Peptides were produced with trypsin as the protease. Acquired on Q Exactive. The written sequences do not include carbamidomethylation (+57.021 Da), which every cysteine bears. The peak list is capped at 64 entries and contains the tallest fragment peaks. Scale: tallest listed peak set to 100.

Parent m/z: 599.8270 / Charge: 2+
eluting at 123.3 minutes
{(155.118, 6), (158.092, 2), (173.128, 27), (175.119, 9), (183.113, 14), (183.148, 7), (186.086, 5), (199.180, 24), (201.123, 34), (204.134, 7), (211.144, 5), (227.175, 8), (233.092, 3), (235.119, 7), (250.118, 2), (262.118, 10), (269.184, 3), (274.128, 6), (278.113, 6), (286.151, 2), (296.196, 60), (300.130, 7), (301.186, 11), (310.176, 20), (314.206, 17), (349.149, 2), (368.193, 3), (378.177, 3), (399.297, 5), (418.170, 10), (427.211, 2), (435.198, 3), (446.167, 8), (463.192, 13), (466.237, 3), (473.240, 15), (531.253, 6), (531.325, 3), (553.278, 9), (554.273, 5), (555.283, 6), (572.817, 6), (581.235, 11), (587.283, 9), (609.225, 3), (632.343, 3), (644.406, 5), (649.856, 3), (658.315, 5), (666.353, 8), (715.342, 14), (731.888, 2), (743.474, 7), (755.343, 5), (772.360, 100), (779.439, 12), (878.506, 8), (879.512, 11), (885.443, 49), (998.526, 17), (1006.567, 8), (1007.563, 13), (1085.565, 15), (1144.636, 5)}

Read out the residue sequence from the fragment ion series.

The neutral mass of the precursor (m/z 599.8270, 2+) is 1197.639 Da.

Take water plus a proton (19.018) as the start and read the y series from the C-terminus:
y2 310.176: +291.158 = tentatively K + Y, order unknown
y3 473.240: +163.064 = Y
y4 587.283: +114.043 = N
y5 658.315: +71.032 = A
y6 715.342: +57.027 = G
y7 772.360: +57.018 = G
y8 885.443: +113.083 = L/I
y9 998.526: +113.083 = L/I
y10 1085.565: +87.039 = S
The gap from the last y ion to the whole peptide (MH+) is 113.08, which corresponds to L/I

The b ions, taken from the N-terminus, build up from a proton (1.007):
b2 201.123: +200.116 = tentatively L/I + S, or T + V, order unknown
b3 314.206: +113.083 = L/I

These steps get as far as LSLLGGANY(291.158 Da), leaving the gaps open. I and L are not distinguished.

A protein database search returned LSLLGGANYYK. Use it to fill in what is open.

The gap of 291.158 is YK, calculated 291.158.
Whole peptide: calculated 1197.639 Da, measured 1197.639.

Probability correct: 99%
Labelled peaks: 310.18 (y2), 473.24 (y3), 587.28 (y4), 658.32 (y5), 715.34 (y6), 772.36 (y7), 885.44 (y8), 998.53 (y9), 1085.57 (y10), 201.12 (b2), 314.21 (b3), 755.34 (y7-NH3), 378.18 (y7-NH3 2+), 183.11 (b2-H2O), 296.20 (b3-H2O), 173.13 (a2), 158.09 (internal AN-CO), 186.09 (internal AN), 199.18 (internal LL-CO), 227.18 (internal LL), 250.12 (internal NY-CO), 278.11 (internal NY), 300.13 (internal GGAN), 349.15 (internal ANY)
Likely interfering peptide: GGFAYGPHQVLLSYQR (3+), giving 175.12 (y1), 262.12 (b3), 466.24 (y3), 666.35 (y5), 779.44 (y6), 878.51 (y7), 1006.57 (y8)